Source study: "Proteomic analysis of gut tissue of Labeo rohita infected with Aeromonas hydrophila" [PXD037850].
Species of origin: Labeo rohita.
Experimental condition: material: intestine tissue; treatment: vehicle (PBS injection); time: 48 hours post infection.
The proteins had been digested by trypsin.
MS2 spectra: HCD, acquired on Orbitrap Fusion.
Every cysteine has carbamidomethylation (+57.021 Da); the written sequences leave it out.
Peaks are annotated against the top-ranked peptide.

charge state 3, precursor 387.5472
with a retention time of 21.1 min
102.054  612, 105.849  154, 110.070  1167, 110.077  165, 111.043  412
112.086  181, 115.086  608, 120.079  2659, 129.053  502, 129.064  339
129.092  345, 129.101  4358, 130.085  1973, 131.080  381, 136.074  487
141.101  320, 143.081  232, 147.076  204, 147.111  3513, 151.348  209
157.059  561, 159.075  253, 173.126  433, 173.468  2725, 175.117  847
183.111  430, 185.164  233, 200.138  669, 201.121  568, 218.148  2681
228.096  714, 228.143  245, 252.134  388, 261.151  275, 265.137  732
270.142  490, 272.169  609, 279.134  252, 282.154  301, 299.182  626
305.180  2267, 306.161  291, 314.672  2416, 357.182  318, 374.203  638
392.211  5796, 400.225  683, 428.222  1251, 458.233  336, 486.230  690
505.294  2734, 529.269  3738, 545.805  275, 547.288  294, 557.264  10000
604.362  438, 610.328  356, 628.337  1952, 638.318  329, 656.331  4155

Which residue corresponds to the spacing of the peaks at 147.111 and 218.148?
The spacing of 71.037 matches alanine (A), whose residue mass is 71.037.

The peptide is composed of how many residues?
A total of 11 residues.

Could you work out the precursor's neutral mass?
1159.620 Da [(m/z − 1.00728) × 3].

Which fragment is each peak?
147.111 (y1); 218.148 (y2); 305.180 (y3); 392.211 (y4); 505.294 (y5); 604.362 (y6); 143.081 (b2); 299.182 (b3); 428.222 (b4); 557.264 (b5); 279.134 (b5^2); 656.331 (b6); 129.101 (y1-H2O); 130.085 (y1-NH3); 200.138 (y2-H2O); 201.121 (y2-NH3); 374.203 (y4-H2O); 282.154 (b3-NH3); 638.318 (b6-H2O); 115.086 (a2); 400.225 (a4); 529.269 (a5); 628.337 (a6); 131.080 (internal SA-CO); 159.075 (internal SA); 228.143 (internal AR); 486.230 (internal AREE); 102.054 (immonium E); 112.086 (immonium R-NH3)

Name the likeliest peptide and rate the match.
  AAREEVLSSAK, probability 0.99

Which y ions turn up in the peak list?
y1, y2, y3, y4, y5 and y6.

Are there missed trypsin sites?
1, after R3.